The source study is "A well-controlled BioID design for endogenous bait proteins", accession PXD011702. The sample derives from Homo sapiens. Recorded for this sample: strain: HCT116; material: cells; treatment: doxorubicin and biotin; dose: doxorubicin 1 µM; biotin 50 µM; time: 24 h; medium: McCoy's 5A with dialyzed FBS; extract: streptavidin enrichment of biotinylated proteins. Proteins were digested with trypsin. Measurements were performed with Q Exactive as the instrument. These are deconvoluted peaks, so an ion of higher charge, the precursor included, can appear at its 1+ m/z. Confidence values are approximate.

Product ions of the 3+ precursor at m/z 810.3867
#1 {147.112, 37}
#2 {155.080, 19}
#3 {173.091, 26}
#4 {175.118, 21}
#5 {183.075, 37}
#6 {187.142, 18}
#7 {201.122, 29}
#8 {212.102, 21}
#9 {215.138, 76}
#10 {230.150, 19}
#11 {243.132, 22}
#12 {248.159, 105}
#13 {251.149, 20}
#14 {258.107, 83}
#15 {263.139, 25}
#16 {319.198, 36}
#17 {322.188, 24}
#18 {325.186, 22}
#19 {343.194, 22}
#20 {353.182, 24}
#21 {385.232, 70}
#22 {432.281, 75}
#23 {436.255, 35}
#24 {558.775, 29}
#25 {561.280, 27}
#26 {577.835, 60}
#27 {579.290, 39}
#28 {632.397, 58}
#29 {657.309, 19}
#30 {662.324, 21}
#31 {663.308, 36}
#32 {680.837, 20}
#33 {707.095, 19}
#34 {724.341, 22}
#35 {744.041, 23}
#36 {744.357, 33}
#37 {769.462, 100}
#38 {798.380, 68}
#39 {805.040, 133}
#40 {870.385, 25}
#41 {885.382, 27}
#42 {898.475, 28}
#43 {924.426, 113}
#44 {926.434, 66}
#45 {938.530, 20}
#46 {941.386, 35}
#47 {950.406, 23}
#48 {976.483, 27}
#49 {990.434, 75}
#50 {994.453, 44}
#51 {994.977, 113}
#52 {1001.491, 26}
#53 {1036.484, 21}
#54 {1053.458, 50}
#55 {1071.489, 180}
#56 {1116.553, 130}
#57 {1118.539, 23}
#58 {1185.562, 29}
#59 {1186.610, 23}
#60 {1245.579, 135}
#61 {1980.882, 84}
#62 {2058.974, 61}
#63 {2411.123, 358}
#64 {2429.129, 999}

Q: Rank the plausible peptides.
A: EAGLAHLCEFIEDCEHTVLATK
Conf.: 0.99
Alternatives: none close

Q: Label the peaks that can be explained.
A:
147.112,y1
173.091,a2
183.075,b2-18
230.150,y2-18
248.159,y2
258.107,b3
319.198,y3
322.188,int LAH
353.182,b4-18
385.232,y7^2
432.281,y4
558.775,y10^2
561.280,b6-18
579.290,b6
632.397,y6
657.309,b12^2
744.357,y13-18^2
769.462,y7
924.426,b9
990.434,b18-18^2
994.453,y17^2
1001.491,y9
1071.489,b10
1116.553,y10
1245.579,y11
2058.974,y18